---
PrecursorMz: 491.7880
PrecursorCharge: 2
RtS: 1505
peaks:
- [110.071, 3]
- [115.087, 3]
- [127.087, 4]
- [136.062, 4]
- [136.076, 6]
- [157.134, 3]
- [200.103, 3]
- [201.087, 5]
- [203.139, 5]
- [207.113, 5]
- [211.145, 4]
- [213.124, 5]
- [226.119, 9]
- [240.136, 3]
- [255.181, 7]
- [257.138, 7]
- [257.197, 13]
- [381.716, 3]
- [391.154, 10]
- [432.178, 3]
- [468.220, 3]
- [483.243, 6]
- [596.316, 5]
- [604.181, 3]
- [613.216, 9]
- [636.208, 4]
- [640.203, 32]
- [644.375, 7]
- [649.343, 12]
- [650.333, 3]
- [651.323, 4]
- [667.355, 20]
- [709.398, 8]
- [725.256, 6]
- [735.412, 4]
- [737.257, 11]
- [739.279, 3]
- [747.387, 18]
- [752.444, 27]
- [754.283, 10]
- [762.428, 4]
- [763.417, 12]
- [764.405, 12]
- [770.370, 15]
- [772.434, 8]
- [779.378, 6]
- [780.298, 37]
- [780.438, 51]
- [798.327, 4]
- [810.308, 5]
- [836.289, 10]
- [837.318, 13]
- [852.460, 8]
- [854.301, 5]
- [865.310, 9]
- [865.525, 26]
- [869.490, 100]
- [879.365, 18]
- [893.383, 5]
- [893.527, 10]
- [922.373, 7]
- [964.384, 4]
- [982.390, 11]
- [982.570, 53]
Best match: IPQNQKAIA
Reliability: very strong, 99%
Mods: none; Monoisotopic mass: 981.5607 Da; Explained intensity: 48%; Bonds covered: 6 of 8; Taxon: Homo sapiens; Order not fixed by the main ion series: N4-K6
Assigned peaks:
ion	m/z
y8	869.490
p	982.570
b7	780.438
a7	752.444
a8	865.525
PQNQKA internal	667.355
b7-NH3	763.417
b8	893.527
y7	772.434
b6	709.398
y8-NH3	852.460
y6	644.375
y2	203.139
PQNQK internal	596.316
b7-H2O	762.428
b2	211.145
b7-H2O^2	381.716
PQNQ internal	468.220

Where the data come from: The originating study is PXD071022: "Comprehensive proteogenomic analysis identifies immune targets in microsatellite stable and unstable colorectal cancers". The biological material was derived from Homo sapiens. HLA class I immunopeptidomics of primary colorectal tumours was combined with matched RNA-seq. The aim was to find tumour-associated and aberrantly expressed tumour-specific antigens, and to test whether microsatellite-stable tumours are antigen poor compared with microsatellite-unstable ones. Each tumour gave one immunoprecipitation, injected twice. Sample details: material: primary tumor tissue (large intestine); clinical group: mucinous adenocarcinoma; extract: HLA class I peptides (W6/32 immunoprecipitation). No protease was used to prepare these peptides. Instrument = Orbitrap Ascend.